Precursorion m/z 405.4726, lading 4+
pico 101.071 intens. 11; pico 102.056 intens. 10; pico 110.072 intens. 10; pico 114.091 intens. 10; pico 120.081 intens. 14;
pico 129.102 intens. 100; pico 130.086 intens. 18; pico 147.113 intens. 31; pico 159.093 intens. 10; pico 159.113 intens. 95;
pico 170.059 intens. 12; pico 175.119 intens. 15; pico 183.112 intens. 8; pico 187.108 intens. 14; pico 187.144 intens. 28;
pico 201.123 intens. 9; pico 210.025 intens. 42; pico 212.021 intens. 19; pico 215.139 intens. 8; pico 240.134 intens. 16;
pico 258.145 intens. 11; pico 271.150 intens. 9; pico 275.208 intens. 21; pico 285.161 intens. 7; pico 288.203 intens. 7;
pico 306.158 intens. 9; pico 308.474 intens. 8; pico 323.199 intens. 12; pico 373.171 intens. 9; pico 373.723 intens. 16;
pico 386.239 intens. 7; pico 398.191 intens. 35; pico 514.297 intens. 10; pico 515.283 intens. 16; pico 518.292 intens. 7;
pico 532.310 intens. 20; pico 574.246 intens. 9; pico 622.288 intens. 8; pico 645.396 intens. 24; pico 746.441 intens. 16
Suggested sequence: SVKEDSNLTLQEKK
P(correct): 90%
Other possibilities: n/a
Calculated mass: 1617.8574 Da; Error: +2.4 ppm; Explained intensity: 64%; Protein: Ras GTPase-activating-like protein IQGAP1 (IQGAP1, P46940); Protein positions: 1443-1456; Protein's organism: Homo sapiens
Assigned peaks:
pico 101.071 intens. 11 <Q immonium>; pico 102.056 intens. 10 <E immonium>; pico 110.072 intens. 10 <?>; pico 114.091 intens. 10 <?>; pico 120.081 intens. 14 <?>;
pico 129.102 intens. 100 <y1-18>; pico 130.086 intens. 18 <y1-17>; pico 147.113 intens. 31 <y1>; pico 159.093 intens. 10 <?>; pico 159.113 intens. 95 <a2>;
pico 170.059 intens. 12 <?>; pico 175.119 intens. 15 <?>; pico 183.112 intens. 8 <?>; pico 187.108 intens. 14 <b2>; pico 187.144 intens. 28 <int. LT-28>;
pico 201.123 intens. 9 <?>; pico 210.025 intens. 42 <?>; pico 212.021 intens. 19 <?>; pico 215.139 intens. 8 <int. LT>; pico 240.134 intens. 16 <?>;
pico 258.145 intens. 11 <y4-17^2>; pico 271.150 intens. 9 <?>; pico 275.208 intens. 21 <y2>; pico 285.161 intens. 7 <?>; pico 288.203 intens. 7 <?>;
pico 306.158 intens. 9 <?>; pico 308.474 intens. 8 <?>; pico 323.199 intens. 12 <y5^2>; pico 373.171 intens. 9 <int. KED>; pico 373.723 intens. 16 <y6^2>;
pico 386.239 intens. 7 <y3-18>; pico 398.191 intens. 35 <?>; pico 514.297 intens. 10 <y4-18>; pico 515.283 intens. 16 <y4-17>; pico 518.292 intens. 7 <?>;
pico 532.310 intens. 20 <y4>; pico 574.246 intens. 9 <?>; pico 622.288 intens. 8 <?>; pico 645.396 intens. 24 <y5>; pico 746.441 intens. 16 <y6>

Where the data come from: Material from Homo sapiens was analysed. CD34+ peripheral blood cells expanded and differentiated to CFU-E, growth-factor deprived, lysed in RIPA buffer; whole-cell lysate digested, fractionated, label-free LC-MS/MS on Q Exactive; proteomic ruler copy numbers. Experimental condition: strain: primary erythroid progenitor (CFU-E) cells; material: whole cell lysate; clinical group: healthy donor; treatment: unstimulated, growth factor deprived; method: label-free LC-MS/MS, Q Exactive. The sample was digested using trypsin. Fragmented using HCD.